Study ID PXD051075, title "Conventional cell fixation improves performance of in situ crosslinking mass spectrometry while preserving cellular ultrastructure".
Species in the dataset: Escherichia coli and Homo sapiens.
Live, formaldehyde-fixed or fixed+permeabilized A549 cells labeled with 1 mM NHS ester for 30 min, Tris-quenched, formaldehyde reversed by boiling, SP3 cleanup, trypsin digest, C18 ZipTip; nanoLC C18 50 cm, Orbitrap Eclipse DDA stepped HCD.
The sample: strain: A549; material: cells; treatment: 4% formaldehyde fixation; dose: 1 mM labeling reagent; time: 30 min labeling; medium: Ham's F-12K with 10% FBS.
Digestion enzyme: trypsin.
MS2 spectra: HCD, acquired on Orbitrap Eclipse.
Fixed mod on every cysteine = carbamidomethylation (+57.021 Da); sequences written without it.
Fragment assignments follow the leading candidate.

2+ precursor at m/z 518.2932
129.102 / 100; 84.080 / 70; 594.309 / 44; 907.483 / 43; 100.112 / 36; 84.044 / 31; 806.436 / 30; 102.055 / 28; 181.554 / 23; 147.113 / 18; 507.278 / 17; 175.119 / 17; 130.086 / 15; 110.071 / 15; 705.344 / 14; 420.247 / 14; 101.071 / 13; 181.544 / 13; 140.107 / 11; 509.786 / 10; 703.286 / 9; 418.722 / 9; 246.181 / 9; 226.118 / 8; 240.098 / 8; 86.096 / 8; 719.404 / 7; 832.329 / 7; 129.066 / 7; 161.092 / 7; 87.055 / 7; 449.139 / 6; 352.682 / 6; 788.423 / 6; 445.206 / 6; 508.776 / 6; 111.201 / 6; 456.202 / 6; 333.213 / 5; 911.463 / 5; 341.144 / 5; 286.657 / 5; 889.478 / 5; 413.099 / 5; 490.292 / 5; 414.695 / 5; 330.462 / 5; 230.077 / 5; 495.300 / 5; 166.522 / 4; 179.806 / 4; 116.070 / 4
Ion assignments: 175.12 is y1+; 719.40 is y6+; 806.44 is y7+; 907.48 is y8+; 788.42 is y7-H2O+; 889.48 is y8-H2O+; 509.79 is prec-NH3++; 84.08 is imm. K-NH3
Peptide: KTSSK[Propionyl]SSVR - 0.85
PTMs: propionylation on K5
Intensity explained: 25%
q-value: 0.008
From protein: Plectin (PLEC, Q15149)
Protein positions: 4266-4274
Taxon: Homo sapiens
Order not fixed by the main ion series: S4-V8